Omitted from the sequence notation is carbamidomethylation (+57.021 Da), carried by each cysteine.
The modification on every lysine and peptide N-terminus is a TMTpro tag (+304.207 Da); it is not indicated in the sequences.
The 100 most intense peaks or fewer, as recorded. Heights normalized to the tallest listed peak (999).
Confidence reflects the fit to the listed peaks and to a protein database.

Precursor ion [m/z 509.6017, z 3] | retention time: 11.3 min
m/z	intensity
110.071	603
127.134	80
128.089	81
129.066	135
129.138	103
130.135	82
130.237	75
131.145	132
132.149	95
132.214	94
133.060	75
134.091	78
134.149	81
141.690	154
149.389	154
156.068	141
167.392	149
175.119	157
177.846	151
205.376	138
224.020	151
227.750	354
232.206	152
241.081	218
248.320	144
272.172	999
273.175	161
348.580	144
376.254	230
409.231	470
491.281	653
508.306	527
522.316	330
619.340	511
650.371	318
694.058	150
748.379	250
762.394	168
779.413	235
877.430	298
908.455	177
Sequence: ADQEEQIHPR - 99%
Calculated mass: 1525.7810 Da | Bond coverage: 9 of 9 | Source protein: LIM domain and actin-binding protein 1 (LIMA1, Q9UHB6) | Measured neutral mass: 1525.783 Da
Fragment matches: y1 (175.119); y2 (272.172); y3 (409.231); y4 (522.316); y5 (650.371); y6 (779.413); y7 (908.455); b1 (376.254); b2 (491.281); b3 (619.340); b4 (748.379); b5 (877.430); y6-NH3 (762.394); Imm-H (110.071); reporter (127.134); reporter (129.138); reporter (130.135); reporter (131.145); reporter (132.149); reporter (134.149); y2 13C (273.175)

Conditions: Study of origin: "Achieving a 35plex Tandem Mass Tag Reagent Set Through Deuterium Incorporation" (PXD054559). The sample analysed here came from Homo sapiens. For digestion, trypsin was used. The method of fragmentation was HCD.